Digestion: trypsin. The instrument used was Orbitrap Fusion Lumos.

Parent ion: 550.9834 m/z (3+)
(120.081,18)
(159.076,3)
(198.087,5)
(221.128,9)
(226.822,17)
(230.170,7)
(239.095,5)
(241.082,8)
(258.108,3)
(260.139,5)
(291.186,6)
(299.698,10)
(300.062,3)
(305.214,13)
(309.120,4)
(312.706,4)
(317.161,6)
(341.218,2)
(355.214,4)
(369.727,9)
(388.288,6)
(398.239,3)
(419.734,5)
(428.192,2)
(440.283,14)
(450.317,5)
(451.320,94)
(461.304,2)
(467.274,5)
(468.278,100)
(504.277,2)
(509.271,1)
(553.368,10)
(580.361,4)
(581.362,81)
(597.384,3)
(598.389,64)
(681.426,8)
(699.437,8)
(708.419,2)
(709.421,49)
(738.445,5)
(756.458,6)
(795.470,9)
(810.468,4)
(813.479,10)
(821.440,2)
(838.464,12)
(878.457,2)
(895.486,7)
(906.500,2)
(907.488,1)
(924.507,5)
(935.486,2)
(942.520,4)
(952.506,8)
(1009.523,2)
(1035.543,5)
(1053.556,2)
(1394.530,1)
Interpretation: [+304.2071]-YLQEGGTFK[+304.2071]
Estimated confidence: 0.99
Mods: a TMTpro tag on the N-terminus and a TMTpro tag on K9; Formula: C64[13C]14H121N13[15N]4O21; Calculated monoisotopic mass: 1649.9274 Da; Share of listed intensity explained: 83%; Bond coverage: 8 of 8; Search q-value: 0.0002; Residues the ladder does not order: none
Fragment assignments: {"F immonium": 120.081, "int. GT": 159.076, "int. QE": 258.108, "y2-NH3++": 291.186, "y2++": 299.698, "whole tag": 305.214, "y3-H2O++": 341.218, "y4-H2O++": 369.727, "y5-H2O++": 398.239, "a1": 440.283, "y1": 451.320, "b1": 468.278, "a2": 553.368, "b2": 581.362, "y2": 598.389, "a3": 681.426, "y3": 699.437, "b3": 709.421, "y4-H2O": 738.445, "y4": 756.458, "y5-H2O": 795.470, "a4": 810.468, "y5": 813.479, "b4-NH3": 821.440, "b4": 838.464, "b5-NH3": 878.457, "b5": 895.486, "y6-H2O": 924.507, "b6-NH3": 935.486, "y6": 942.520, "b6": 952.506, "b7-H2O": 1035.543, "b7": 1053.556}